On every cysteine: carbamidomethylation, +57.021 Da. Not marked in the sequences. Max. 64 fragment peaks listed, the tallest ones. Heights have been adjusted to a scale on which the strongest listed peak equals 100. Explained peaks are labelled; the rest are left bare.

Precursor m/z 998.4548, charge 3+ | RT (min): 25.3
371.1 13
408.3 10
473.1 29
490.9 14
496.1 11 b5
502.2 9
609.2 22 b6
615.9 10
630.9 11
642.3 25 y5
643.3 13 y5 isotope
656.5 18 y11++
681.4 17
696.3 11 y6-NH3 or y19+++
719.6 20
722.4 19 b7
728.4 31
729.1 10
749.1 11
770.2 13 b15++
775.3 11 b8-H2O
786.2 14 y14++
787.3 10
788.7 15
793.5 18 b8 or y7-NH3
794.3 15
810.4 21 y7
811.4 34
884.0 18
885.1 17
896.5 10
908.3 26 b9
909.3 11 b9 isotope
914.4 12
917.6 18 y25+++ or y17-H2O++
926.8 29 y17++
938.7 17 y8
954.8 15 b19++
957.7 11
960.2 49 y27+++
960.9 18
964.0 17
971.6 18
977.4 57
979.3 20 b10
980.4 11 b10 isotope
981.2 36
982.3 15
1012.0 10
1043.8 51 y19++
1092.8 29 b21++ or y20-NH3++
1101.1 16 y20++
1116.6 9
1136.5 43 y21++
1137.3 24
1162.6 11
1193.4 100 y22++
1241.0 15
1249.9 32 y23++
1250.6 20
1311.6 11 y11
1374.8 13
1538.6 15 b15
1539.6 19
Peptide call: N(+0.98)GADHLLADAYSGHDGSPEM(+15.99)QPAPQNKR
Confidence in the match: strong
Monoisotopic mass: 2992.3370 Da | Error: +1.9 ppm | From protein: NMDA receptor synaptonuclear signaling and neuronal migration factor (NSMF, Q6X4W1) | Residues whose order the peaks leave open: G2-H5, S12-H14, G16-S17, P18-E19, P22-A23, P24-R28

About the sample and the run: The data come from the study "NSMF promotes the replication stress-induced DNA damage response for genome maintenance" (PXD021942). The sample analysed here came from Homo sapiens. Sample details: strain: HEK293T; material: cell lysate; extract: FLAG-M2 immunoprecipitation, in-gel digest. The digesting enzyme was trypsin. Precursors were fragmented using CID; instrument: Orbitrap Fusion Lumos. Expect fragment mass errors of up to 0.5 m/z.